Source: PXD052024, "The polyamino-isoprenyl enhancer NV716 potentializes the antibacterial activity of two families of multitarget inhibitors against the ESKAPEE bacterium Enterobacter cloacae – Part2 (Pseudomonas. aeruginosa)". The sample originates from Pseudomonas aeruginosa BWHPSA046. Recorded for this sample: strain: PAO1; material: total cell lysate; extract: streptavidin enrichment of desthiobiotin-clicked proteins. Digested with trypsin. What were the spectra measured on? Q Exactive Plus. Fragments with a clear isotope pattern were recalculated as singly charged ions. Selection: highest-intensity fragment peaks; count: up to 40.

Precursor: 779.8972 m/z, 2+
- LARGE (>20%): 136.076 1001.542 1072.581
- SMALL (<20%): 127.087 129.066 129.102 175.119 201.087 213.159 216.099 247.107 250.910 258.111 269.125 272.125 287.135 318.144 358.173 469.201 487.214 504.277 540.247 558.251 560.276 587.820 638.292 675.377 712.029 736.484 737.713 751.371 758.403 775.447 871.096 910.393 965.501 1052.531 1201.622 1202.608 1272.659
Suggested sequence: ASQAEAPEPYVGALR
Assignment confidence: strong, 90%
Mods: none | Molecular formula: C68H107N19O23 | Theoretical neutral mass: 1557.7787 Da | Precursor error: +0.7 ppm | Share of listed intensity explained: 72% | Cleavages seen: 6 of 14 | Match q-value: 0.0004 | Species: Pseudomonas aeruginosa | Precursor neutral mass: 1557.780 Da | Order not fixed by the main ion series: A1-Q3, P7-E8, P9-L14
Ions assigned: 129.066 int(GA), 136.076 imm Y, 175.119 y1, 201.087 int(AE), 216.099 int(SQ), 269.125 b3-H2O, 272.125 int(AEA), 287.135 b3, 358.173 b4, 469.201 b5-H2O, 487.214 b5, 540.247 b6-H2O, 558.251 b6, 775.447 y7, 1001.542 y9, 1072.581 y10, 1201.622 y11, 1272.659 y12